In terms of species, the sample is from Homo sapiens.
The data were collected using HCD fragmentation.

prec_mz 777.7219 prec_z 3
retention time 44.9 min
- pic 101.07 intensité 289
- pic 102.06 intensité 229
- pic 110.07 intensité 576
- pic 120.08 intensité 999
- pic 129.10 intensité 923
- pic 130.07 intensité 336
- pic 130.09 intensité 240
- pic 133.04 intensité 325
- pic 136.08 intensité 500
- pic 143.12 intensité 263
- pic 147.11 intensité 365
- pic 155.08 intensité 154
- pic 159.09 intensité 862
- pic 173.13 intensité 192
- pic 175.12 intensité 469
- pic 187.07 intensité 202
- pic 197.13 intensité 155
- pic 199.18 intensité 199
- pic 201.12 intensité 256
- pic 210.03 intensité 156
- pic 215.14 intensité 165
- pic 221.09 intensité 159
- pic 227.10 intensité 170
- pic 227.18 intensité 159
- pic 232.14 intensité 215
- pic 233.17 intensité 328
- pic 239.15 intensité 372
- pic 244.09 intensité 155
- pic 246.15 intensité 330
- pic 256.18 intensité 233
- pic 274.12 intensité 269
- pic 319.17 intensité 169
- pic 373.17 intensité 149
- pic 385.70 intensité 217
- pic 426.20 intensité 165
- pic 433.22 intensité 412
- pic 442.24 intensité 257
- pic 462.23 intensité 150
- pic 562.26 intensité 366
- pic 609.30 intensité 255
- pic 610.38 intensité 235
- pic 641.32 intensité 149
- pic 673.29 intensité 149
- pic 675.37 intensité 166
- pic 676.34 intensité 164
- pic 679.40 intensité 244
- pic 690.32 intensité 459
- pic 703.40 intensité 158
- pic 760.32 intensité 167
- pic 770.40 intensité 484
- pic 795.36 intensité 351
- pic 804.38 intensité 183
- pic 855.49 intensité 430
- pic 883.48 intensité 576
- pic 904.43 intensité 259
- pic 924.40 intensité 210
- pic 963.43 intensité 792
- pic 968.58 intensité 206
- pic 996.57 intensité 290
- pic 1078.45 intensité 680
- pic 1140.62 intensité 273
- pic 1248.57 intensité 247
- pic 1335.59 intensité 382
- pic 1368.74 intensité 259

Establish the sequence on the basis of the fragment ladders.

Precursor: m/z 777.7219; charge: 3+; neutral mass: 2330.144 Da.

y ions, from the C-terminus, starting at water plus a proton (19.018):
y1 175.12: +156.10 = R
y2 232.14: +57.02 = G
y3 319.17: +87.03 = S
y4 433.22: +114.05 = N
y5 562.26: +129.04 = E
y6 690.32: +128.06 = Q
y8 963.43: +273.11 = a mass that would fit C(+57.02) + L/I, or S + W
y9 1078.45: +115.02 = D
y11 1248.57: +170.12 = a mass that would fit A + V, or G + L/I
y12 1335.59: +87.02 = S
How far from the last y ion to MH+? 995.56 = unidentified residues

The b series is read from the N-terminus and starts from a proton (1.007):
b2 256.18: +255.17 = a mass that would fit R + V
b? 610.38: +354.20 = unidentified residues
b? 770.40: +160.02 = C(+57.02)
b? 883.48: +113.08 = L/I
b? 996.57: +113.09 = L/I
b? 1140.62: +144.05 = a mass that would fit G + S
b? 1368.74: +228.12 = a mass that would fit D + L/I, or E + V

From b 1140.62, y 1248.57 and the neutral mass: 57.03 = G
From b 1140.62, y 1078.45 and the neutral mass: 113.09 = L/I

Partial sequence: [255.17 Da][354.20 Da]C[Carbamidomethyl]LLSGLD[273.11 Da]QENSGR. L stands for leucine or isoleucine, which have the same mass.

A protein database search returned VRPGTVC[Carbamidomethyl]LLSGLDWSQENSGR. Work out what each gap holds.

255.17 Da is VR, whose residues add up to 255.170.
354.20 Da is PGTV, whose residues add up to 354.190.
273.11 Da is WS, whose residues add up to 273.111.
Calculated mass 2330.144 Da; observed 2330.144 Da.

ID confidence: 0.99
Peaks accounted for: 101.07 Q immonium; 102.06 E immonium; 120.08 b2-NH3^2; 133.04 C(cam) immonium; 155.08 int(PG); 159.09 W immonium; 173.13 int(TV-CO); 175.12 y1; 199.18 int(LL-CO); 201.12 int(TV); 227.18 int(LL); 232.14 y2; 239.15 b2-NH3; 244.09 int(EN); 256.18 b2; 274.12 int(C[Carbamidomethyl]L); 319.17 y3; 373.17 int(SGLD); 385.70 b7^2; 433.22 y4; 442.24 b8^2; 562.26 y5; 610.38 b6; 673.29 y6-NH3; 690.32 y6; 760.32 y7-NH3; 770.40 b7; 855.49 a8; 883.48 b8; 963.43 y8; 968.58 a9; 996.57 b9; 1078.45 y9; 1140.62 b11; 1248.57 y11; 1335.59 y12; 1368.74 b13